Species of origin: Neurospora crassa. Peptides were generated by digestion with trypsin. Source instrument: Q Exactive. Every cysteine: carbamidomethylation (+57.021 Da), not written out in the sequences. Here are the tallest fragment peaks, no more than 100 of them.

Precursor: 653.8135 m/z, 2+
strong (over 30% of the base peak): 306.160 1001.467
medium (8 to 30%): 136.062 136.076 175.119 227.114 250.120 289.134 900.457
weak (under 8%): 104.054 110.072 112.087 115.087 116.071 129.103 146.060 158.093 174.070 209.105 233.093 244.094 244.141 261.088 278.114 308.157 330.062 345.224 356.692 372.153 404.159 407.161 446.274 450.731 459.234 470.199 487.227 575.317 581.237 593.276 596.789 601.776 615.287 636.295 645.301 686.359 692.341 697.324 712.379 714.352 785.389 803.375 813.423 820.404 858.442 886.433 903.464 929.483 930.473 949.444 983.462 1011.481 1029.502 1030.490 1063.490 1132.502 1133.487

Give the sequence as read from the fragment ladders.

Precursor m/z 653.8135, charge 2+, neutral mass 1305.612 Da.

y series from the C-terminal end, starting value H2O + H+ (19.018):
y1 175.119: +156.101 = R
y2 306.160: +131.041 = M
y(n) 593.276: +287.116 = perhaps T + W (order unknown)
y(n) 692.341: +99.065 = V
y(n) 820.404: +128.063 = Q
y(n) 949.444: +129.040 = E
y(n) 1063.490: +114.046 = N
Between the last y ion and the whole peptide (MH+): 243.13 = perhaps D + K, or R + S (order unknown)

The b series is read from the N-terminus and starts from a proton (1.007):
b2 244.141: +243.134 = perhaps D + K, or R + S (order unknown)
b4 487.227: +243.086 = perhaps D + Q, or E + N, or G + W (order unknown)
b5 615.287: +128.060 = Q
b6 714.352: +99.065 = V
b7 785.389: +71.037 = A
b8 886.433: +101.044 = T
b9 1001.467: +115.034 = D
b10 1132.502: +131.035 = M
Mass difference, last b ion to MH+ minus H2O: 156.11 = R

Reading, N- to C-terminus: (243.134 Da)NEQVATDMR (unresolved stretches are given as masses).

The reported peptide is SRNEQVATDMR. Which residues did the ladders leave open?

243.134: SR, 243.133 by calculation
Its calculated mass is 1305.610 Da, and the precursor gives 1305.612.

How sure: 99%
Peak annotations: 175.119 is y1+ | 306.160 is y2+ | 593.276 is y5+ | 692.341 is y6+ | 820.404 is y7+ | 949.444 is y8+ | 1063.490 is y9+ | 244.141 is b2+ | 487.227 is b4+ | 615.287 is b5+ | 714.352 is b6+ | 785.389 is b7+ | 886.433 is b8+ | 1001.467 is b9+ | 1132.502 is b10+ | 158.093 is y1-NH3+ | 289.134 is y2-NH3+ | 404.159 is y3-NH3+ | 803.375 is y7-NH3+ | 601.776 is y10-NH3++ | 227.114 is b2-NH3+ | 470.199 is b4-NH3+ | 697.324 is b6-NH3+ | 983.462 is b9-H2O+ | 459.234 is a4+ | 686.359 is a6+ | 858.442 is a8+ | 645.301 is p-NH3++ | 244.094 is internal NE | 372.153 is internal NEQ | 104.054 is imm M | 112.087 is imm R-NH3